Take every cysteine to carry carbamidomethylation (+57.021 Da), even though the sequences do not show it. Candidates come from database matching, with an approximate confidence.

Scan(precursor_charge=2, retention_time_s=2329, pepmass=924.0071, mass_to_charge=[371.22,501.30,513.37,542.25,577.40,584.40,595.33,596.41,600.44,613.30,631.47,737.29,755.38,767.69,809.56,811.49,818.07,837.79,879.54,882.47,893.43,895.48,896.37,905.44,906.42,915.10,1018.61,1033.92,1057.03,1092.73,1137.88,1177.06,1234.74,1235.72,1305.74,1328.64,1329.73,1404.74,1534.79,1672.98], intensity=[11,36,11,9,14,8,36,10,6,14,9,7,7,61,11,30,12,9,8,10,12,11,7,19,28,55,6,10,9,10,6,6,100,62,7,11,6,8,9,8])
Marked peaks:
501.30  y4
595.33  b6-H2O
596.41  b6-H2O isotope
600.44  y5
613.30  b6
767.69  y15(2+)
811.49  y7
818.07  y16(2+)
882.47  y8
915.10  parent-H2O(2+)
1018.61  b11-H2O
1234.74  y12
1235.72  y12 isotope
1328.64  b14-H2O
1672.98  b17
Ranking:
1. VLTPTTPPASAPNVPTQR 99%
PTMs: none
Formula: C81H135N23O26
Precursor error: +2.6 ppm
Cleavages seen: 8 of 17
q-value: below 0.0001
Species: Cutibacterium granulosum
Measured neutral mass: 1846.000 Da

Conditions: Biological source: Cutibacterium granulosum DSM 20700. The protease used was trypsin. Fragmentation by CID; spectra measured on Orbitrap Fusion Lumos. Fragment tolerance: 0.5 m/z.